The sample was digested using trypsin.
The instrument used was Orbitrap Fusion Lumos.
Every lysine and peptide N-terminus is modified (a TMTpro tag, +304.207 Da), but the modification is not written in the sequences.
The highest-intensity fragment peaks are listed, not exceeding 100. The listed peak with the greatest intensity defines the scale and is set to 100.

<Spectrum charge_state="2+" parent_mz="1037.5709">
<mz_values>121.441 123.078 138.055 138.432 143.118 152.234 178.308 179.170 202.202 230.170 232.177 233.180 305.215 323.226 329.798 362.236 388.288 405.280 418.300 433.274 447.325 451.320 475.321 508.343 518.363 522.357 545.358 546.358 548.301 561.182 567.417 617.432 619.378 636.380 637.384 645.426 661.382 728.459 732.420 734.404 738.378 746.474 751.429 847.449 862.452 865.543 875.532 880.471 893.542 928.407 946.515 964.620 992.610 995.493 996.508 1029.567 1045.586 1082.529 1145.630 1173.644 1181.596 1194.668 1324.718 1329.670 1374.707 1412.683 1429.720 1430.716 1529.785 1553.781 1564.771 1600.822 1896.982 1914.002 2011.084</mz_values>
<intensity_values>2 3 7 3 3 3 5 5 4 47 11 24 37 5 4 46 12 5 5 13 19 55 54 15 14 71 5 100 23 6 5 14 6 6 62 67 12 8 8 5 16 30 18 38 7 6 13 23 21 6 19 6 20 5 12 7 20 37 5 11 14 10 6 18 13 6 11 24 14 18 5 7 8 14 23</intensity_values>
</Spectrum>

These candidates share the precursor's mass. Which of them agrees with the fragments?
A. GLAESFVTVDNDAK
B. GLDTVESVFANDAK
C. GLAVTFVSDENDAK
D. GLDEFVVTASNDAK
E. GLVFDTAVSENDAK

Choice C, GLAVTFVSDENDAK.

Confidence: very strong
Assignments:
tag ion: 305.215
b1: 362.236
a2: 447.325
y1: 451.320
b2: 475.321
a3: 518.363
y2: 522.357
b3: 546.358
a4: 617.432
y3-H2O: 619.378
y3: 637.384
b4: 645.426
b5-H2O: 728.459
y4-NH3: 734.404
b5: 746.474
y4: 751.429
y5-H2O: 862.452
a6: 865.543
b6-H2O: 875.532
y5: 880.471
b6: 893.542
a7: 964.620
b7: 992.610
y6: 995.493
y7: 1082.529
y8: 1181.596
b9: 1194.668
y10-NH3: 1412.683
y10: 1429.720